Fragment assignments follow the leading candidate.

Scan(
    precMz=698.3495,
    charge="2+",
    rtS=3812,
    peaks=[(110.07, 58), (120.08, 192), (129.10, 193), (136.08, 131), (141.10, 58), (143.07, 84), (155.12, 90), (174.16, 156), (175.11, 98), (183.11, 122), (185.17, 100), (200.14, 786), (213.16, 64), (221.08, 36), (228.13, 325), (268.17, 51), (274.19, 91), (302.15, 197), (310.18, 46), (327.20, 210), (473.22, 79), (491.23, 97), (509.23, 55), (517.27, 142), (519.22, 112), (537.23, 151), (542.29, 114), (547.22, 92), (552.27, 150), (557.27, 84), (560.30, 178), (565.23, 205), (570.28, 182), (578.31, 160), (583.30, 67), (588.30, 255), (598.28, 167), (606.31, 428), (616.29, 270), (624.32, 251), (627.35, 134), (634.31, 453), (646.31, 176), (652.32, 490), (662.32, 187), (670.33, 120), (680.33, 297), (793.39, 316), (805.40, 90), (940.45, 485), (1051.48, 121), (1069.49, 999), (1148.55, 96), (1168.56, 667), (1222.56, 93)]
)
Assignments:
y2: 274.19
y4: 517.27
y5: 646.31
y6: 793.39
y7: 940.45
y8: 1069.49
y9: 1168.56
b2: 228.13
b3: 327.20
y8-H2O: 1051.48
b3-NH3: 310.18
a2: 200.14
internal LV-CO: 185.17
internal LV: 213.16
F immonium: 120.08
Interpretation: NLVEFFENEVR (0.99)
Calculated monoisotopic mass: 1394.6830 Da | Precursor mass error: +1.0 ppm | Neutral mass: 1394.684 Da | Cleavage: one end was not made by the enzyme | Stretches of unproven order: N1-L2, N8-E9, V10-R11

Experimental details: Protease: trypsin.